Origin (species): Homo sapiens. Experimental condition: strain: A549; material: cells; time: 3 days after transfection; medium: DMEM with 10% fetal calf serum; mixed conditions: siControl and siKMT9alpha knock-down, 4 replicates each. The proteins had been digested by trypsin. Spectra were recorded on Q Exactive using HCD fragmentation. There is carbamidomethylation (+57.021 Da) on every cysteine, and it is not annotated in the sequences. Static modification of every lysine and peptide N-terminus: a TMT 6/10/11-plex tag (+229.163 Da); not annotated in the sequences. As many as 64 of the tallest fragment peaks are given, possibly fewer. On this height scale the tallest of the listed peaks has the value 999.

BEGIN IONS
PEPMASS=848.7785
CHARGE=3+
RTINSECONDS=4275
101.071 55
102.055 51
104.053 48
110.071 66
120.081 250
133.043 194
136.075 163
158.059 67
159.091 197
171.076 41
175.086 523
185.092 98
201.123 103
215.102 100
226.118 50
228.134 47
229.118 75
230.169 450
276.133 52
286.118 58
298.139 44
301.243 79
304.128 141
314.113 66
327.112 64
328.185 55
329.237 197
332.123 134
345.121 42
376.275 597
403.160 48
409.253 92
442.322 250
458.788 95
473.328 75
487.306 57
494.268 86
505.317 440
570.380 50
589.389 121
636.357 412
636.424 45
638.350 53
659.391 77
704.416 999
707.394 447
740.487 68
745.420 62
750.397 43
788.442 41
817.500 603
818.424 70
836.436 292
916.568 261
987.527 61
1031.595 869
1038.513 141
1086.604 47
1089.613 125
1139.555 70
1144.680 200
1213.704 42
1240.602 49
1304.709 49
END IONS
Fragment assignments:
376.275 → y1 +K
505.317 → y2 +E
636.357 → y3 +M
707.394 → y4 +A
836.436 → y5 +E
1038.513 → y6 +W(ox)
1139.555 → y7 +T
1240.602 → y8 +T
329.237 → b1 +V
442.322 → b2 +I
589.389 → b3 +F
704.416 → b4 +D
817.500 → b5 +I
916.568 → b6 +V
1031.595 → b7 +D
1144.680 → b8 +L
1304.709 → b9 +C
487.306 → y2-H2O
818.424 → y5-H2O
301.243 → a1
201.123 → internal DI-CO
215.102 → internal VD
229.118 → internal DI
276.133 → internal TW(ox)-CO
286.118 → internal TW(ox)-H2O
304.128 → internal TW(ox)
314.113 → internal W(ox)E-H2O
328.185 → internal DIV
332.123 → internal W(ox)E
403.160 → internal W(ox)EA
102.055 → imm. E
104.053 → imm. M
120.081 → imm. F
133.043 → imm. C(cam)
159.091 → imm. W
230.169 → whole tag
Putative IDs:
- VIFDIVDLCTTW(ox)EAMEK: 99%
Protein match: Aldo-keto reductase family 1 member C3 (AKR1C3, P42330)
Location: 137-153
Order not shown by the fragments: none